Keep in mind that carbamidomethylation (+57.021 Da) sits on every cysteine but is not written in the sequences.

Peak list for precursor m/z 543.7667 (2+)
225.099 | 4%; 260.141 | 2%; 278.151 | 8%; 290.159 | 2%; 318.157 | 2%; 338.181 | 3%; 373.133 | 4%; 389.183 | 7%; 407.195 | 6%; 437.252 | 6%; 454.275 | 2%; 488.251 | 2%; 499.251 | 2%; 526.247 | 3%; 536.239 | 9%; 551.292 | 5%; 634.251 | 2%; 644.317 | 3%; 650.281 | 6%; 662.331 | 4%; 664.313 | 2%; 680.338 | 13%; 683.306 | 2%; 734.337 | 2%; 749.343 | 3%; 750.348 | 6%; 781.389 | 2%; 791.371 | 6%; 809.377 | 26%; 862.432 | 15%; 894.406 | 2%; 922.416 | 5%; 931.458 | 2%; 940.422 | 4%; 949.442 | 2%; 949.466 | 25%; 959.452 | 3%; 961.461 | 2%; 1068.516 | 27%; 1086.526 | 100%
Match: HSLVNEEMK
Confidence: 99%
Runners-up: -
Calculated monoisotopic mass: 1085.5175 Da
Precursor mass error: +1.2 ppm
Explained intensity: 80%
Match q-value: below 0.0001
Observed mass: 1085.519 Da
Peak identities: 1086.526 prec, 809.377 b7, 949.466 y8, 862.432 y7, 680.338 b6, 536.239 y4, 278.151 y2, 389.183 y3-H2O, 407.195 y3, 791.371 b7-H2O, 650.281 y5, 437.252 b4, 551.292 b5, 922.416 b8-H2O, 662.331 b6-H2O, 373.133 int. NEE, 225.099 b2, 940.422 b8, 338.181 b3, 749.343 y6, 260.141 y2-H2O, 931.458 y8-H2O

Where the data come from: Sample organism: Flavobacterium johnsoniae. Sample conditions: medium: CYE medium. The peptides come from proteins digested with trypsin. The peptides were measured on timsTOF Pro.